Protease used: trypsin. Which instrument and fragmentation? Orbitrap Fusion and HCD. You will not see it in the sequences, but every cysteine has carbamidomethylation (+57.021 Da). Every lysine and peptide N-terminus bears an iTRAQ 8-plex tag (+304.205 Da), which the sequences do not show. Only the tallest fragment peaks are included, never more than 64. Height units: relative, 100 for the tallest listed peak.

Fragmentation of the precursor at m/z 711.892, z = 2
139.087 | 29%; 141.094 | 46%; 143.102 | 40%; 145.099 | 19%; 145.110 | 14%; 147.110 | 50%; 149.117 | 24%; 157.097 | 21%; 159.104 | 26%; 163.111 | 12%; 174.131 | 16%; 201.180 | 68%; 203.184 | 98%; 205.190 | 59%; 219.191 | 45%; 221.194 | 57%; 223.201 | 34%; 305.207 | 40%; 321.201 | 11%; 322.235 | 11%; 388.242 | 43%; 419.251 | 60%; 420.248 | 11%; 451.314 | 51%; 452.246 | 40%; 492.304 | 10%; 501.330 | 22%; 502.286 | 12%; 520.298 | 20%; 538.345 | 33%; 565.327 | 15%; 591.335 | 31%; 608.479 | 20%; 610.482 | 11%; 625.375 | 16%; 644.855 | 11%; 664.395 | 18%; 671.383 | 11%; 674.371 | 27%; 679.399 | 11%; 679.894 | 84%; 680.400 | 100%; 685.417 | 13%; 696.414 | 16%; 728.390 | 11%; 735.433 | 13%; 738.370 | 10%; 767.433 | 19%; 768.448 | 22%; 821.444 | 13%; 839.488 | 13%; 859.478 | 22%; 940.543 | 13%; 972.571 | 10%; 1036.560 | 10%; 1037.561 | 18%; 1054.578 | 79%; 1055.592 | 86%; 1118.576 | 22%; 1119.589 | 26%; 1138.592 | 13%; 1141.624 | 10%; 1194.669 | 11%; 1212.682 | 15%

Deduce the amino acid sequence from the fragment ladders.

Converting the precursor at m/z 711.892 (2+) to neutral mass gives 1421.769 Da.

y ladder from the C-terminus, baseline water + proton = 19.018:
y1 451.314: +432.296 = K(+304.21)
y2 538.345: +87.031 = S
y3 685.417: +147.072 = F
Whole peptide (MH+) minus the last y ion: 737.36 = a gap, left open

Start at 1.007 (a proton) and follow the b series from the N-terminus:
b1 419.251: +418.244 = N with the terminal +304.21
b2 520.298: +101.047 = T
b3 591.335: +71.037 = A
b4 738.370: +147.035 = M(+15.99)
Gap between the last b ion and the whole peptide (MH+, less water): 666.40 = a gap, left open

The spectrum is assigned to NTAM[Oxidation]FSK, calculated mass 1421.780 Da.

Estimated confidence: confident
Peak labels:
305.207  whole tag
419.251  b1+
420.248  y5-CH4SO++
451.314  y1+
452.246  y5++
492.304  a2+
502.286  b2-H2O+
520.298  b2+
538.345  y2+
591.335  b3+
674.371  b4-CH4SO+
679.894  precursor-CH4SO++
680.400  precursor-CH4SO++ iso1
685.417  y3+
738.370  b4+
768.448  y4-CH4SO+
821.444  b5-CH4SO+
839.488  y5-CH4SO+
Likely interfering peptide: M[Oxidation]IYASSK [z=2] - b2+ 565.327, y3+ 625.375, y4+ 696.414, b3+ 728.390, y5+ 859.478